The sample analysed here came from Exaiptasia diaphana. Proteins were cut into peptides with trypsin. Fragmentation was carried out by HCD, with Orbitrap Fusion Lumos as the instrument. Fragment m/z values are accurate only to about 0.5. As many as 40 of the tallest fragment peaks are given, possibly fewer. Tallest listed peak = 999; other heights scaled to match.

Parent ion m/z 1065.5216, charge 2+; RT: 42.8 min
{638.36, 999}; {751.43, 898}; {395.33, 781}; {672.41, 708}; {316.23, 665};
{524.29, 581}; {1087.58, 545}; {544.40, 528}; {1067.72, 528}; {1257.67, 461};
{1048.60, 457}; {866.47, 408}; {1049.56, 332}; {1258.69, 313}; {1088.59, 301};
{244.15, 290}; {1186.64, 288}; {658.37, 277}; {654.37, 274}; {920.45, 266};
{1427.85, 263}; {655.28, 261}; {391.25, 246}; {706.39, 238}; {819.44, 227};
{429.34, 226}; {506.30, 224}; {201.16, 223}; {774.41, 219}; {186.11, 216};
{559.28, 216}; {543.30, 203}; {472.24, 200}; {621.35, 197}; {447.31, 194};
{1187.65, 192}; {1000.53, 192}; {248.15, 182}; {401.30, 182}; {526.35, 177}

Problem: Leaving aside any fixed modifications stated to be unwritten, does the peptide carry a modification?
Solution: No, none.

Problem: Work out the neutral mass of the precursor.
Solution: Mass (neutral) 2129.029 Da, computed as (m/z − 1.00728) × 2.

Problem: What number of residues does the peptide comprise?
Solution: Number of residues: 21.

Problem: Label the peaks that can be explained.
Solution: 1087.58 (y10); 544.40 (y4); 1257.67 (y12); 1258.69 (y12 isotope); 1088.59 (y10 isotope); 1186.64 (y11); 658.37 (y5); 1427.85 (y14); 429.34 (y3-H2O); 186.11 (b2); 447.31 (y3); 1187.65 (b13); 1000.53 (y9); 526.35 (y4-H2O)

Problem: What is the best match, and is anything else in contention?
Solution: ANANQGFGIAVSGGLDNPHYK
Chance of being right: 99%

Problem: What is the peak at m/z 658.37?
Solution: The identity of the m/z 658.37 peak is y5: the last 5 residues (NPHYK), charge 1+.

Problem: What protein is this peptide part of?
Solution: Tight junction protein ZO-1-like (A0A913X555), residues 222 to 242.

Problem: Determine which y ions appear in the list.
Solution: y3, y4, y5, y9, y10, y11, y12 and y14.

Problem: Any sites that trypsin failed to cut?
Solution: None present.